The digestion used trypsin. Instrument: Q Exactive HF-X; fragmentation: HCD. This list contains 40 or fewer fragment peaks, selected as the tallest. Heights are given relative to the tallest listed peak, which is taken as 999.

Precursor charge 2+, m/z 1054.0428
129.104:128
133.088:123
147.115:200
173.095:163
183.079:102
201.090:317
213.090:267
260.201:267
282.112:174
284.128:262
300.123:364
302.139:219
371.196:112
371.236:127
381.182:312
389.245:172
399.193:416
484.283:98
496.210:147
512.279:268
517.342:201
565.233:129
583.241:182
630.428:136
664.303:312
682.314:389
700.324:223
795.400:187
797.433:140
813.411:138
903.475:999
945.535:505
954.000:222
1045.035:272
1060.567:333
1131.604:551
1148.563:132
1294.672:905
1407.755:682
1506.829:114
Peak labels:
* 147.115 = y1
* 260.201 = y2
* 389.245 = y3
* 517.342 = y4
* 630.428 = y5
* 945.535 = y8
* 1060.567 = y9
* 1131.604 = y10
* 1294.672 = y11
* 1407.755 = y12
* 1506.829 = y13
* 797.433 = y14 2+
* 903.475 = y16 2+
* 954.000 = y17 2+
* 201.090 = b2
* 302.139 = b3
* 399.193 = b4
* 700.324 = b7
* 813.411 = b8
* 129.104 = y1-H2O
* 371.236 = y3-H2O
* 183.079 = b2-H2O
* 284.128 = b3-H2O
* 381.182 = b4-H2O
* 496.210 = b5-H2O
* 583.241 = b6-H2O
* 682.314 = b7-H2O
* 795.400 = b8-H2O
* 173.095 = a2
* 371.196 = a4
* 1045.035 = p-H2O 2+
* 213.090 = int. PD
* 282.112 = int. PDS-H2O
* 300.123 = int. PDS
* 512.279 = int. PDSVI
Call: EATPDSVIYADGEELKEIK, 99%
Mods: none
Chemical formula: C92H147N21O35
Precursor error: +16.2 ppm
Explained intensity: 93%
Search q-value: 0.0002
Stretches of unproven order: E1-A2, G12-E14